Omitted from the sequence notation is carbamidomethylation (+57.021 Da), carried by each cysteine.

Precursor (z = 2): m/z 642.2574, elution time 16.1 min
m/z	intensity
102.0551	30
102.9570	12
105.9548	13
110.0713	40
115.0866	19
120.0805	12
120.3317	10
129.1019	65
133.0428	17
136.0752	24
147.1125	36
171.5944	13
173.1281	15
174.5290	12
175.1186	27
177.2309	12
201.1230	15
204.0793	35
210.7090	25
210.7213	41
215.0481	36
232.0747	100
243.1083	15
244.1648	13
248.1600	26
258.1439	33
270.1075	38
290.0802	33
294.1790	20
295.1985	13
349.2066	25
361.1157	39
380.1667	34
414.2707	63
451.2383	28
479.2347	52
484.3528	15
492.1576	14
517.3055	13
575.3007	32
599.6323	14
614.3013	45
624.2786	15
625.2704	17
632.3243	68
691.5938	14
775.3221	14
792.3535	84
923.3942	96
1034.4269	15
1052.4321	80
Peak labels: {"147.11": "y1", "248.16": "y2", "349.21": "y3", "575.30": "y5", "632.32": "y6", "792.35": "y7", "923.39": "y8", "1052.43": "y9", "232.07": "b2", "361.12": "b3", "492.16": "b4", "129.10": "y1-H2O", "775.32": "y7-NH3", "1034.43": "y9-H2O", "204.08": "a2", "290.08": "int(CE)", "102.06": "immonium E", "133.04": "immonium C(cam)"}
Peptide call: ACEMCGPETTK
Certainty: very high
Other contenders: none
Error: +0.8 ppm; Backbone bonds with an ion: 8 of 10; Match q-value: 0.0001; Protein match: Uncharacterized protein LOC116291117 (LOC116291117, A0A6P8HCD2); Protein positions: 132-142; Order not shown by the fragments: A1-C2, P7-E8

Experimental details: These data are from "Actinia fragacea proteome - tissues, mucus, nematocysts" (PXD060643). The sample is from Actinia fragacea. The sample: material: nematocysts; extract: SDT buffer protein extract, trypsin digest. The peptides result from digestion with trypsin. Source instrument: Q Exactive HF.